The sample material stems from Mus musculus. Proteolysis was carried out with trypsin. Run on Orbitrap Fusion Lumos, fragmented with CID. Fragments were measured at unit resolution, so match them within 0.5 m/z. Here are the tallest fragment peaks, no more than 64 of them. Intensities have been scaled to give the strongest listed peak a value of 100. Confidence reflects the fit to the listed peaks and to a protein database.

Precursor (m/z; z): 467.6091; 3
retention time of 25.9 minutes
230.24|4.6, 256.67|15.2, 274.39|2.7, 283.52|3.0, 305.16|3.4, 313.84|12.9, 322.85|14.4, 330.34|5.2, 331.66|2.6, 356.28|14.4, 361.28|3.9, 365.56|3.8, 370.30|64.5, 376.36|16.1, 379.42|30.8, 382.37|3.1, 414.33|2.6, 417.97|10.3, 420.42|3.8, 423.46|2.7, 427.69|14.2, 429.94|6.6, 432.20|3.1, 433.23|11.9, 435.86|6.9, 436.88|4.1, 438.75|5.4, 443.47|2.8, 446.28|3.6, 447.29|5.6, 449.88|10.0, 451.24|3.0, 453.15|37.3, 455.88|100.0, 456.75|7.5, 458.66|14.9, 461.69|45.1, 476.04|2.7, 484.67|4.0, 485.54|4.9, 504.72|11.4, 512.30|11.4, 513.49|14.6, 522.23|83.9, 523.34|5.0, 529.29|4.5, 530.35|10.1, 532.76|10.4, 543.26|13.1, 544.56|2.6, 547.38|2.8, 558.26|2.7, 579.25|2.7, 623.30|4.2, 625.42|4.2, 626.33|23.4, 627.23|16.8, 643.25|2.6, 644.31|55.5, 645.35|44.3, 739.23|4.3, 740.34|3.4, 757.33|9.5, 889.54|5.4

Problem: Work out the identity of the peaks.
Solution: 322.85 is y6²⁺, 757.33 is y7, 370.30 is b5-H2O²⁺ or y7-H2O²⁺, 379.42 is y7²⁺ or b5²⁺, 427.69 is y8²⁺ or b6²⁺, 530.35 is y5-NH3 or b3-NH3, 626.33 is b4-H2O or y6-H2O, 644.31 is y6 or b4, 461.69 is prec-H2O³⁺

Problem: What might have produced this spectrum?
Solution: {"(tmt)-FIGPLPREGSV": "probable"}

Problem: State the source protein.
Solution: Ubiquitin carboxyl-terminal hydrolase 47 (Usp47, Q8BY87), residues 153 to 163.

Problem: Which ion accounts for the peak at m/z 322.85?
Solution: The m/z 322.85 peak is y6²⁺, meaning the last 6 residues (PREGSV), charge 2+.

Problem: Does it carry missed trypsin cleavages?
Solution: 1, C-terminal to R7.

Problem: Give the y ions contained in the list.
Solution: y6 and y7.